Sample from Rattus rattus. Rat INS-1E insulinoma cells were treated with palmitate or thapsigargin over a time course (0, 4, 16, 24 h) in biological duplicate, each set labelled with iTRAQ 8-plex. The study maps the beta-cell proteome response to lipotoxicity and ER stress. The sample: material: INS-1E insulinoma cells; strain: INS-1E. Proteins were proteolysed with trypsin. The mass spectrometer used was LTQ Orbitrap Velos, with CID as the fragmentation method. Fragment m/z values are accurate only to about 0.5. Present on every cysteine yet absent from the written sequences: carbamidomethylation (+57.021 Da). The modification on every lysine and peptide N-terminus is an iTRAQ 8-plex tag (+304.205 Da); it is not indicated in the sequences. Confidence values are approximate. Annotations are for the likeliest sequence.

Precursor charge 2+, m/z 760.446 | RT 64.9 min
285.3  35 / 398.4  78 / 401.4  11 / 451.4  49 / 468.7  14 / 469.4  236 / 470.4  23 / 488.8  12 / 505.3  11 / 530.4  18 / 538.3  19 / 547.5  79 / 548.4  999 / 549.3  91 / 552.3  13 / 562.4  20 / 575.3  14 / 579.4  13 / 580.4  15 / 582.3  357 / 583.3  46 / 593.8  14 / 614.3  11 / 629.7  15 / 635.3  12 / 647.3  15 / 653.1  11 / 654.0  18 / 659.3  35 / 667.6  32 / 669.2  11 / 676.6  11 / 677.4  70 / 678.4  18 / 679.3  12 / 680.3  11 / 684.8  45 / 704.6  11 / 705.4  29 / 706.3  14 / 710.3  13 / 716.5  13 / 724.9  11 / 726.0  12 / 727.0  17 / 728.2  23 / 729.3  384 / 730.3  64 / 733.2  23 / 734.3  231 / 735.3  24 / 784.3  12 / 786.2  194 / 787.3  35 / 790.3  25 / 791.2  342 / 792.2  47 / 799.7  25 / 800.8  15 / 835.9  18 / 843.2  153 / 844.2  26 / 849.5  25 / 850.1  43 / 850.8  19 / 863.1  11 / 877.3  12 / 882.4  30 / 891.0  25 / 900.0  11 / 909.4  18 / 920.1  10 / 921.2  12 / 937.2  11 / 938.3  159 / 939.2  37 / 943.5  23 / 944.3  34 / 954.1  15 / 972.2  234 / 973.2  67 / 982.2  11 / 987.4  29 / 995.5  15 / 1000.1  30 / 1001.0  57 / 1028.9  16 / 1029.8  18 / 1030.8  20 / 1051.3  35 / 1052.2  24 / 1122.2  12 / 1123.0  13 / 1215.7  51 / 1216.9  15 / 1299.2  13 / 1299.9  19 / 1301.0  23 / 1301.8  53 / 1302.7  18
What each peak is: y2 at 548.4, y3 at 677.4, y4 at 734.3, b4 at 786.2, b5 at 843.2, b6 at 972.2, y3-H2O at 659.3, y2+i at 549.3, y3+i at 678.4, y4+i at 735.3, b4+i at 787.3, b5+i at 844.2, b6+i at 973.2
Proposed sequence: RTSHGEPK
Confidence in the match: strong
Mods: only the fixed ones
Elemental formula: C51[13C]14H110N20[15N]2O19
Theoretical neutral mass: 1518.8728 Da
Explained intensity: 39%
Bonds covered: 3 of 7
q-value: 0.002
Observed mass: 1518.877 Da
Residues whose order the peaks leave open: R1-H4, P7-K8